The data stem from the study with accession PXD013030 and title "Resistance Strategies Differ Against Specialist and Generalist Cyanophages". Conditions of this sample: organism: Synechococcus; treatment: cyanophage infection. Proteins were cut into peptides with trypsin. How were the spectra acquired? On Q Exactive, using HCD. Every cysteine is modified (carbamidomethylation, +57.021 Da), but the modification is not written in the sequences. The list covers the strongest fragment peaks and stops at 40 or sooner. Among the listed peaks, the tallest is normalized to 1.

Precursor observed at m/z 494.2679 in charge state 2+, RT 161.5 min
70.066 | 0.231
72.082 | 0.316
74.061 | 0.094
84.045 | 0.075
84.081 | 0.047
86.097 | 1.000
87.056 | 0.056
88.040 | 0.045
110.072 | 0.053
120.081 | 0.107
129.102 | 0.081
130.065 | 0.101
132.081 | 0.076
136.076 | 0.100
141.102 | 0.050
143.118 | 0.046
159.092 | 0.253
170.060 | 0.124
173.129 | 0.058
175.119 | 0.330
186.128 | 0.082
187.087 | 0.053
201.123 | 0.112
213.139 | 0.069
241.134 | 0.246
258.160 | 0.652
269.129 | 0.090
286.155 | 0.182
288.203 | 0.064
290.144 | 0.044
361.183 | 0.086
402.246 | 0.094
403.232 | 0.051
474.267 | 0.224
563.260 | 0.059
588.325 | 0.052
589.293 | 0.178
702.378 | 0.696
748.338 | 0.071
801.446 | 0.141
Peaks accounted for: 175.119 [y1], 290.144 [y2], 361.183 [y3], 474.267 [y4], 589.293 [y5], 702.378 [y6], 801.446 [y7], 286.155 [b2], 258.160 [a2], 72.082 [imm V], 86.097 [imm L/I], 88.040 [imm D], 159.092 [imm W]
Putative IDs: {"WVLDLADR": 0.99}
PTMs: none
Formula: C45H70N12O13
Intensity explained: 64%
Cleavages seen: 7 of 7
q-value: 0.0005